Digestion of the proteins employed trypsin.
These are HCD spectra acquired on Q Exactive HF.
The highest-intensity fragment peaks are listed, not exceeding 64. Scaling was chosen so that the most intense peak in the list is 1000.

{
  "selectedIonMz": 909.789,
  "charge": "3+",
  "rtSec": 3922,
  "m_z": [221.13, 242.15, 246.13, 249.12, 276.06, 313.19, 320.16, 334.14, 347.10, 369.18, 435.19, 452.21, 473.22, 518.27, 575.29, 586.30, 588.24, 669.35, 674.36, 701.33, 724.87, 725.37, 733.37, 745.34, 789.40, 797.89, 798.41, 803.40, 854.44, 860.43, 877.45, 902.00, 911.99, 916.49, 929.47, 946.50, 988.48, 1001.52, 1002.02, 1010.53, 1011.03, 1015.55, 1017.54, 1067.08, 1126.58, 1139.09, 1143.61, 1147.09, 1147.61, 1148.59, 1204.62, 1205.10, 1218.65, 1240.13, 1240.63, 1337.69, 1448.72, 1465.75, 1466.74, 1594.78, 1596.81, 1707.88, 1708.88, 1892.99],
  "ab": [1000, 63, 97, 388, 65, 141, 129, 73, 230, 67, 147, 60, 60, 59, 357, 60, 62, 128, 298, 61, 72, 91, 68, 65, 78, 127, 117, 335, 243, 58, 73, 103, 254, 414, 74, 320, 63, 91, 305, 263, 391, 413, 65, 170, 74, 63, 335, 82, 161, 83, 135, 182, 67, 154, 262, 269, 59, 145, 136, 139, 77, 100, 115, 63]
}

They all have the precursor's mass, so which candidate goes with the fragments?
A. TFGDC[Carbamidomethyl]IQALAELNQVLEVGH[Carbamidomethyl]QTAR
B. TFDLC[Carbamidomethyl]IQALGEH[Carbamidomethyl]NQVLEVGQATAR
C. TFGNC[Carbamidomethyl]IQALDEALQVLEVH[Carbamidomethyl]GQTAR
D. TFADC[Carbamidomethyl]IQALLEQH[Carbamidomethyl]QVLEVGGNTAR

D (TFADC[Carbamidomethyl]IQALLEQH[Carbamidomethyl]QVLEVGGNTAR).

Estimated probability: 90%
Peak assignments: 518.27: y5, 575.29: y6, 674.36: y7, 803.40: y8, 916.49: y9, 1015.55: y10, 1143.61: y11, 1337.69: y12, 669.35: y12^2, 1465.75: y13, 733.37: y13^2, 1594.78: y14, 797.89: y14^2, 1707.88: y15, 854.44: y15^2, 946.50: y17^2, 1010.53: y18^2, 1067.08: y19^2, 1147.09: y20^2, 1240.13: y22^2, 249.12: b2, 320.16: b3, 435.19: b4, 1126.58: y11-NH3, 1448.72: y13-NH3, 724.87: y13-NH3^2, 789.40: y14-NH3^2, 1001.52: y18-H2O^2, 1002.02: y18-NH3^2, 221.13: a2, 242.15: int IQ, 276.06: int DC[Carbamidomethyl], 313.19: int IQA, 334.14: int FAD, 347.10: int ADC[Carbamidomethyl], 473.22: int C[Carbamidomethyl]IQA, 725.37: y13-NH3^2 isotope, 1011.03: y18^2 isotope, 1240.63: y22^2 isotope, 1708.88: y15 isotope